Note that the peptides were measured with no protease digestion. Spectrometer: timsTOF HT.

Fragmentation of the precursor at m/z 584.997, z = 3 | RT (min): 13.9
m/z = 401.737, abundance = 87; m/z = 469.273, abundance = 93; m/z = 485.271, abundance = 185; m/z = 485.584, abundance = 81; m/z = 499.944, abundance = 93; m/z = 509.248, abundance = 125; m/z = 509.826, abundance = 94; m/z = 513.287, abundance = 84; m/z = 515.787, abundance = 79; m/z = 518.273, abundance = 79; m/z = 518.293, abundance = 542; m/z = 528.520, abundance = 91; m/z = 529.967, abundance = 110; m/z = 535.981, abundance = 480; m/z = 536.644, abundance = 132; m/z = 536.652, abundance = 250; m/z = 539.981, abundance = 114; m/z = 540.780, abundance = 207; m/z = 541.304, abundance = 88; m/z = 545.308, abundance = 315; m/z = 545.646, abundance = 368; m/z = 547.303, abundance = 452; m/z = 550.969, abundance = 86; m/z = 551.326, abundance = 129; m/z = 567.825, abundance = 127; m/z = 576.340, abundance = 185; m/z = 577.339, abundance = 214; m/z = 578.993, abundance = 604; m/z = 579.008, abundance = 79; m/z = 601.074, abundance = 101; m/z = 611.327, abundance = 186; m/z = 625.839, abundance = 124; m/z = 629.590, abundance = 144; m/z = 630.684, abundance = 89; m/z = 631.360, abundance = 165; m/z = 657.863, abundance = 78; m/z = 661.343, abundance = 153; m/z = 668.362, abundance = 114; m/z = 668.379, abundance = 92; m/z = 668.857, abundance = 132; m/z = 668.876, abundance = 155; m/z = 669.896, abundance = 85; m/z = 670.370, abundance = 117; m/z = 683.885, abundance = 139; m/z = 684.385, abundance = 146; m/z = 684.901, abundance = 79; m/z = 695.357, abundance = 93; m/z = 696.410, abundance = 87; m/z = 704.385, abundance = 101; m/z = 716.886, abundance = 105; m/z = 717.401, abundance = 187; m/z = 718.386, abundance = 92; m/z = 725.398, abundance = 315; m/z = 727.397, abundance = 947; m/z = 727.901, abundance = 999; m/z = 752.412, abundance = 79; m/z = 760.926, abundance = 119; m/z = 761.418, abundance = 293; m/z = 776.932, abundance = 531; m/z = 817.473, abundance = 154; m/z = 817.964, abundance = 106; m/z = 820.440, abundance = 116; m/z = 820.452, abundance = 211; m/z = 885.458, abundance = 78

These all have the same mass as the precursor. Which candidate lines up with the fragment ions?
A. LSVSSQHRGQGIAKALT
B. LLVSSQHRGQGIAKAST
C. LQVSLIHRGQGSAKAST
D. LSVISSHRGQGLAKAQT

Option A, LSVSSQHRGQGIAKALT.

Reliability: very strong
Matched peaks:
mz,ion
485.271,y14 3+
518.293,y15 3+
540.780,b10 2+
547.303,y16 3+
567.825,y11-NH3 2+
576.340,y11 2+
578.993,prec-H2O 3+
625.839,b12 2+
631.360,y12-H2O 2+
661.343,b13 2+
683.885,y13 2+
684.385,y13 2+ isotope
716.886,b14-NH3 2+
718.386,y14-H2O 2+
725.398,b14 2+
727.397,y14 2+
727.901,y14 2+ isotope
752.412,b15-NH3 2+
760.926,b15 2+
776.932,y15 2+
817.473,b16 2+
820.452,y16 2+